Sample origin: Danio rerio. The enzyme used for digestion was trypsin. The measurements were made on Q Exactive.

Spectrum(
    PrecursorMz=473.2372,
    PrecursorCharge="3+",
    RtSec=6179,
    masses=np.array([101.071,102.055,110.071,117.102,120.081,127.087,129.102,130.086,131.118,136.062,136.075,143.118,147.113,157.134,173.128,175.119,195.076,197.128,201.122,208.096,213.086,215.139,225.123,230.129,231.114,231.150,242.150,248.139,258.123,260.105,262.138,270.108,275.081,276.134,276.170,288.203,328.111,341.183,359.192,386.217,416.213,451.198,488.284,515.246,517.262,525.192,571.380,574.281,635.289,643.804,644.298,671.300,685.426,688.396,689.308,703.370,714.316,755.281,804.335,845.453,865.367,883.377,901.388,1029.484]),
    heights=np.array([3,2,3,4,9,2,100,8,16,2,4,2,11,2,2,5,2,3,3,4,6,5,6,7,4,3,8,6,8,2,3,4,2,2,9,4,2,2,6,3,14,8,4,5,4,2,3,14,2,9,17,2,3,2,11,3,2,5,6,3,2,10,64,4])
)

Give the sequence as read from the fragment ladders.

The uncharged mass of the precursor at m/z 473.2372 (3+) is 1416.690 Da.

y series from the C-terminal end, starting value H2O + H+ (19.018):
y1 147.113: +128.095 = K
y2 262.138: +115.025 = D
y3 359.192: +97.054 = P
y4 416.213: +57.021 = G
y5 517.262: +101.049 = T
y6 574.281: +57.019 = G
y7 689.308: +115.027 = D
y8 804.335: +115.027 = D
y9 901.388: +97.053 = P
y10 1029.484: +128.096 = K
From the last y ion to the intact peptide (MH+): 388.21 = residues left unassigned

So far the sequence reads [gap 388.21]KPDDGTGPDK, with masses in place of the unread parts.

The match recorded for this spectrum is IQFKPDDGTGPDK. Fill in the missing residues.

- IQF: calculated 388.211, observed 388.21
The peptide's calculated mass is 1416.689 Da.

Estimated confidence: almost certain, 99%
Assignments: y_1 (147.11) | y_2 (262.14) | y_3 (359.19) | y_4 (416.21) | y_5 (517.26) | y_6 (574.28) | y_7 (689.31) | y_8 (804.34) | y_9 (901.39) | y_9^2 (451.20) | y_10 (1029.48) | y_10^2 (515.25) | b_2 (242.15) | y_1-H2O (129.10) | y_1-NH3 (130.09) | y_3-H2O (341.18) | y_7-H2O (671.30) | y_9-H2O (883.38) | y_12-H2O^2 (643.80) | y_12-NH3^2 (644.30) | b_2-NH3 (225.12) | internal-PD (213.09) | internal-QF-CO (248.14) | internal-GPD (270.11) | internal-QF (276.13) | internal-FK (276.17) | internal-PDD (328.11) | imm Q (101.07) | imm F (120.08)